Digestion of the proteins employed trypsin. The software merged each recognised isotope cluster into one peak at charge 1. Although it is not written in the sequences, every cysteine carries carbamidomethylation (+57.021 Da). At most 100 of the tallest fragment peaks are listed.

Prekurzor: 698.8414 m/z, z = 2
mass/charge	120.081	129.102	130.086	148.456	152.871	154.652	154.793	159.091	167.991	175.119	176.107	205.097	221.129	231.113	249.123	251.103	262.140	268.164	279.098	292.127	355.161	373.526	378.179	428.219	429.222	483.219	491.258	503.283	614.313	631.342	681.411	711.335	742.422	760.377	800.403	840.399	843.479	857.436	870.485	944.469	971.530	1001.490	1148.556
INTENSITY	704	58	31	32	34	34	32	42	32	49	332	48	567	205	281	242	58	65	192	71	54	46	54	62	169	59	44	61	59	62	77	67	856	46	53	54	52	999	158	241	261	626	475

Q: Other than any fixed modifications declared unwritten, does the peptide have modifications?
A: No, there is none to report.

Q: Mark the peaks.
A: 262.140 = y(2), 503.283 = y(4), 631.342 = y(5), 760.377 = y(6), 857.436 = y(7), 429.222 = y(7)^2, 944.469 = y(8), 1001.490 = y(9), 1148.556 = y(10), 249.123 = b(2), 129.102 = y(1)-18, 130.086 = y(1)-17, 614.313 = y(5)-17, 231.113 = b(2)-18, 378.179 = b(3)-18, 221.129 = a(2), 205.097 = int(FG), 292.127 = int(FGS), 355.161 = int(PEQ), 483.219 = int(PEQQ), 711.335 = int(PEQQID), 120.081 = immonium F

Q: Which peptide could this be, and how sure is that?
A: FTFGSPEQQIDK (firm, 99%)

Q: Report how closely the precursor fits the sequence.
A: The error is +0.9 ppm, given a calculated m/z of 698.8408.

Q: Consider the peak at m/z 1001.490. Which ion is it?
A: Peak m/z 1001.490 -> y(9): the last 9 residues (GSPEQQIDK), charge 1+.